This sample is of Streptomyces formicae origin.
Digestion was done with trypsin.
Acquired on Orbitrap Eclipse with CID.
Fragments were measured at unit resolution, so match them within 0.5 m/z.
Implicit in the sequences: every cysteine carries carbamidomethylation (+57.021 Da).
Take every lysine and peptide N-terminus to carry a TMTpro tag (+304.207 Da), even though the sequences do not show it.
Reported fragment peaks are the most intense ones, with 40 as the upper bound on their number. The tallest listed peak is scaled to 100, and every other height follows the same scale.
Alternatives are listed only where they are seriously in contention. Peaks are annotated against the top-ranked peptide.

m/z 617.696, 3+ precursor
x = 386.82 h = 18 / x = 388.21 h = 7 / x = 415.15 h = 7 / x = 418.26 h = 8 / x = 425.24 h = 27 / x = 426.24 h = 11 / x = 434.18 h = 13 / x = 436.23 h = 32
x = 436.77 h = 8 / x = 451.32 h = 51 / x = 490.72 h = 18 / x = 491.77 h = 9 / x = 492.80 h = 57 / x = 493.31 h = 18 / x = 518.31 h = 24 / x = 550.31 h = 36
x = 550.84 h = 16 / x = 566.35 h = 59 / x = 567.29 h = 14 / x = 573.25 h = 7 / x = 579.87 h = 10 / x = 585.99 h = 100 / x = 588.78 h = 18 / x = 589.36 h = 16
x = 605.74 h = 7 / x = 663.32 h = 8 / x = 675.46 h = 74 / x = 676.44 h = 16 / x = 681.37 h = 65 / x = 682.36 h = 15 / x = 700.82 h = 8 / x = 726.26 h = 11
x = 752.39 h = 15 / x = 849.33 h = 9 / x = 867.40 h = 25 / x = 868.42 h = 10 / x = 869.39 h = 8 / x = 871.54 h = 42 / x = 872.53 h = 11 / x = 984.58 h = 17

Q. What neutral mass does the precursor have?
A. It comes to 1850.066 Da, via (m/z − 1.00728) × 3.

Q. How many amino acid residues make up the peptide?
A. Number of residues: 12.

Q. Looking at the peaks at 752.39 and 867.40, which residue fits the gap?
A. The gap amounts to 115.01; the matching residue is aspartate (D) at residue mass 115.03.

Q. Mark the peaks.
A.
418.26 → b1
436.23 → b6++
451.32 → y1
490.72 → y6++
492.80 → b7++
550.31 → b8++
566.35 → y2
567.29 → y2 M+1
579.87 → y8-H2O++
585.99 → b9++
588.78 → y8++
663.32 → y3-H2O
675.46 → b4
676.44 → b4 M+1
681.37 → y3
682.36 → y3 M+1
700.82 → b11++
752.39 → y4
867.40 → y5
868.42 → y5 M+1
871.54 → b6
872.53 → b6 M+1
984.58 → b7

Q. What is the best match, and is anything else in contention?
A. ISGLPVIDADDK - very strong

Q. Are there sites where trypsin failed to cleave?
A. Count: 0.

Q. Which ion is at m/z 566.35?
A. Ion y2 is the peak at m/z 566.35: the last 2 residues (DK), charge 1+.

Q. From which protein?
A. Inosine-5'-monophosphate dehydrogenase (KY5_7218, A0A291QL50), residues 35 to 46 (not unique: other genes encoding it, 1).

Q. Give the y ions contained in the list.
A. y1, y2, y3, y4, y5, y6 and y8.